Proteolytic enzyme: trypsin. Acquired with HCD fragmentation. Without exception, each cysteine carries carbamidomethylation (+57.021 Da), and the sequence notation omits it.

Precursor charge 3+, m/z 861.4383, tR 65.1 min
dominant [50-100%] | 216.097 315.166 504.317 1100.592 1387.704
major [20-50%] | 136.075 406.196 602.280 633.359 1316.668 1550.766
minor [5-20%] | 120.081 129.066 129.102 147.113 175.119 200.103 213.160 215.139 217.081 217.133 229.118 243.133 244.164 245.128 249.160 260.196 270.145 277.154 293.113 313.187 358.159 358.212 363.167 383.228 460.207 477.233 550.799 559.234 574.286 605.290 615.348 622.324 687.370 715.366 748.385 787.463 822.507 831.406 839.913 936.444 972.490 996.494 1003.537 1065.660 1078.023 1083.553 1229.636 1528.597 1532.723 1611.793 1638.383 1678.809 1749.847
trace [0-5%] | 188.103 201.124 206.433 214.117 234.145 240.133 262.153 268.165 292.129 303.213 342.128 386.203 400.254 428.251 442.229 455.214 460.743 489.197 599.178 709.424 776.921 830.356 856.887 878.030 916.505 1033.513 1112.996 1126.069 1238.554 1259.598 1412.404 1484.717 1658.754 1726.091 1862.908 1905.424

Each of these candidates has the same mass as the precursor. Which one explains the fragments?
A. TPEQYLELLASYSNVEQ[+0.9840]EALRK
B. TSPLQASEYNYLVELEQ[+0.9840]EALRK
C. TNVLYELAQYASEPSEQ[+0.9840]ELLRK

Answer: C
How many b and y ions does each candidate match? 3 for A, 2 for B and 19 for C.

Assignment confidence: 0.99
Annotation:
ion	m/z
y1-H2O	129.102
imm. Y	136.075
y1	147.113
a2	188.103
internal AQ	200.103
internal VL	213.160
internal NV	214.117
internal EL-CO	215.139
b2	216.097
internal SE	217.081
internal EL	243.133
internal LY-CO	249.160
internal LY	277.154
internal QY	292.129
internal YE	293.113
y2	303.213
internal LAQ	313.187
b3	315.166
internal AQY	363.167
a4	400.254
internal LYE	406.196
b4	428.251
internal ELAQ	442.229
internal YELA	477.233
y9 2+	550.799
b5-NH3	574.286
y6	787.463
y14-NH3 2+	831.406
y14 2+	839.913
y7	916.505
y17 2+	996.494
y8	1003.537
y18 2+	1078.023
y9-NH3	1083.553
y9	1100.592
y19-NH3 2+	1126.069
y10	1229.636
y11	1316.668
y12	1387.704
y13	1550.766
y14	1678.809
y15	1749.847